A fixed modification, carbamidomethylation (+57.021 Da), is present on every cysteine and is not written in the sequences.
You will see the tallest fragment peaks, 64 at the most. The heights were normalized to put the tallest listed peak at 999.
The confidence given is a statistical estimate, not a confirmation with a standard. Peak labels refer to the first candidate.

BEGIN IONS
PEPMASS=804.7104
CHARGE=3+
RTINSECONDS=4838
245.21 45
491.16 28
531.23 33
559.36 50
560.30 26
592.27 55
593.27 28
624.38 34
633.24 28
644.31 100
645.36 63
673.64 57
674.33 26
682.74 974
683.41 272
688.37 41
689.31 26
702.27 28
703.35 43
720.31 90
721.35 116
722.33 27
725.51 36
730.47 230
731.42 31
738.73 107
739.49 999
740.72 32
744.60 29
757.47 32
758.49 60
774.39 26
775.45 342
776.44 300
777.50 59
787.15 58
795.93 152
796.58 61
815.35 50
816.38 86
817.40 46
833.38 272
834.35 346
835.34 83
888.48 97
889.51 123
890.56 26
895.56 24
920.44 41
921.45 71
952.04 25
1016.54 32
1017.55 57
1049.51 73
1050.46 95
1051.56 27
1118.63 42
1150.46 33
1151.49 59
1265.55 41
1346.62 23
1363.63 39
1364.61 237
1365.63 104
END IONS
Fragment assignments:
  682.74 y12²⁺ or b12²⁺
  833.38 b7
  738.73 b13²⁺
  720.31 b6
  816.38 b7-NH3
  592.27 b5
  815.35 b7-H2O
  817.40 b7-NH3 M+1
  245.21 y2-NH3
  703.35 b6-NH3
  920.44 b8
  1150.46 b10
  593.27 b5 M+1
  491.16 b4
  702.27 b6-H2O
Shortlist:
  SQM(ox)QTQISETNVILSMDNNRS | 0.90
Formula: C95H162N30O39S2; Monoisotopic mass: 2411.1057 Da; Precursor error: +1.5 ppm; Share of listed intensity explained: 28%; Species: Homo sapiens; Neutral mass: 2411.109 Da

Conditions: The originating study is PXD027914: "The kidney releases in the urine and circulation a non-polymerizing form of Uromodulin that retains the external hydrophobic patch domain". The material is from Homo sapiens. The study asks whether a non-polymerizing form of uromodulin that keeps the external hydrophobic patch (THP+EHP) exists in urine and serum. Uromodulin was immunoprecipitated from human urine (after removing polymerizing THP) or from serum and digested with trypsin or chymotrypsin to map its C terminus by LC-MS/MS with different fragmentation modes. Conditions of this sample: method: Orbitrap Fusion Lumos, chymotrypsin digest, CID. The sample was digested using chymotrypsin. MS2 fragmentation method: CID. Fragment m/z values are accurate only to about 0.5.